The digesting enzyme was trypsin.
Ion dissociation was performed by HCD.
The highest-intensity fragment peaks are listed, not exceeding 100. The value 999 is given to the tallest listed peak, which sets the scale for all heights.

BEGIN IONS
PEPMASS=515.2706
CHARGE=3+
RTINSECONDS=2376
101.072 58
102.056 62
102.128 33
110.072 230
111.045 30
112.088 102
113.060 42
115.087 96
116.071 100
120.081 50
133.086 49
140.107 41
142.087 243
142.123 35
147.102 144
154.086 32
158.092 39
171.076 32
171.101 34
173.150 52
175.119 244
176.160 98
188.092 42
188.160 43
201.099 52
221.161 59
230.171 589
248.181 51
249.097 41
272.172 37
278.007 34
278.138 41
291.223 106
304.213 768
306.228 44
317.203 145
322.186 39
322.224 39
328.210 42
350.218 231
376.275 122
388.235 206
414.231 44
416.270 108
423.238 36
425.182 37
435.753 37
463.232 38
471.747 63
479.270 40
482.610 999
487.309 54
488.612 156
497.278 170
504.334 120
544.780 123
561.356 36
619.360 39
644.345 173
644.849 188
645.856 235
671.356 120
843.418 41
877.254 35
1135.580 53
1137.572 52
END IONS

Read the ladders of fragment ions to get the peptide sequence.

The precursor m/z of 515.2706 at charge 3+ translates to a neutral mass of 1542.790 Da.

y series, C-terminal end first, starting from the mass of water plus a proton (19.018):
y1 376.275: +357.257 = K(+229.16)
y2 504.334: +128.059 = Q
y3 619.360: +115.026 = D
What is left from the last y ion to MH+: 924.44 = unidentified residues

Start at 1.007 (a proton) and follow the b series from the N-terminus:
b1 317.203: +316.196 = S with the terminal +229.16
b2 416.270: +99.067 = V
b3 487.309: +71.039 = A

Between the cleavages of b 487.309 and y 619.360, by the precursor mass: 438.14 = unidentified residues

Together the steps give [TMT6plex]-SVA[438.14 Da]DQK[TMT6plex], with each open stretch written as its mass.

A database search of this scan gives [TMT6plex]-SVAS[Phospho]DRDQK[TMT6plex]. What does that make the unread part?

438.14 Da is S[Phospho]DR, whose residues add up to 438.126.
Peptide mass: 1542.781 Da (calculated).

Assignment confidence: 0.99
Fragment ions: y1 (376.275); y2 (504.334); y3 (619.360); y4^2+ (388.235); b1 (317.203); b2 (416.270); b3 (487.309); b5-H3PO4 (671.356); b6-H3PO4^2+ (414.231); b7-H3PO4^2+ (471.747); p-H3PO4^3+ (482.610); Q immonium (101.072); R-NH3 immonium (112.088); intact tag (230.171)